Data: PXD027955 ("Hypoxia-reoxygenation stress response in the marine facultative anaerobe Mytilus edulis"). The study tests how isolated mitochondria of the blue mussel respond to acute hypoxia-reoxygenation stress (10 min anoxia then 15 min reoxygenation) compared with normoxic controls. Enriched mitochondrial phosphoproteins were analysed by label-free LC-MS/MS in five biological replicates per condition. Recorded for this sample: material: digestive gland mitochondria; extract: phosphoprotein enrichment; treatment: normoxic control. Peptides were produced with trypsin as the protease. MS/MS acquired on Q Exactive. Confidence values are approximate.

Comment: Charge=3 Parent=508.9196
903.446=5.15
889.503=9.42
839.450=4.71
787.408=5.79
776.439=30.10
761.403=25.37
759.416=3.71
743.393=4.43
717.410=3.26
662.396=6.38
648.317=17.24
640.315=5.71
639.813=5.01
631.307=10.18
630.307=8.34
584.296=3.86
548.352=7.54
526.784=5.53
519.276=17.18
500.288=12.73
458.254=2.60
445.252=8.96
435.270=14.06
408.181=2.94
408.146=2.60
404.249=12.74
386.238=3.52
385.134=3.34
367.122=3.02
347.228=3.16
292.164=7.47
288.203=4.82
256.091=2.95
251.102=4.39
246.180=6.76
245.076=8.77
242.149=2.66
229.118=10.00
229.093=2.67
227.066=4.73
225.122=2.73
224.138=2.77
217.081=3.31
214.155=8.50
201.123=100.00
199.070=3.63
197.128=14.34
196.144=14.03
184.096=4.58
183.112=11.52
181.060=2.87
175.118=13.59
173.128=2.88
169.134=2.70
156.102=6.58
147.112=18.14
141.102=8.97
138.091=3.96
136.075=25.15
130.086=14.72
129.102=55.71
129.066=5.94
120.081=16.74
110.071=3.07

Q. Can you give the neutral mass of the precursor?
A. Multiplying (m/z − 1.00728) by 3 gives a neutral mass of 1523.737 Da.

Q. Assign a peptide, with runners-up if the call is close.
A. DLEDYKIEN[+0.9840]GTVK
Confidence: confident, 99%
Lower-ranked matches: none close

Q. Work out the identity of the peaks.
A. y1-H2O (129.10) | y1-NH3 (130.09) | Y immonium (136.08) | y1 (147.11) | a2 (201.12) | internal ED-CO (217.08) | internal ED-H2O (227.07) | b2 (229.12) | internal ED (245.08) | y2 (246.18) | internal YK (292.16) | y3 (347.23) | y4-H2O (386.24) | y4 (404.25) | y8++ (445.25) | y5 (519.28) | y9++ (526.78) | y10++ (584.30) | y6-H2O (630.31) | y11-H2O++ (639.81) | y11-H2O++ 13C (640.32) | y6 (648.32) | y7-H2O (743.39) | y7 (761.40) | y8 (889.50)

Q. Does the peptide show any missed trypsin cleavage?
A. The peptide has 1, after K6.

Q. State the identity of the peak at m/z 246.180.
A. That peak, m/z 246.180, is y2: the last 2 residues (VK), charge 1+.

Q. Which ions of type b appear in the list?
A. b2.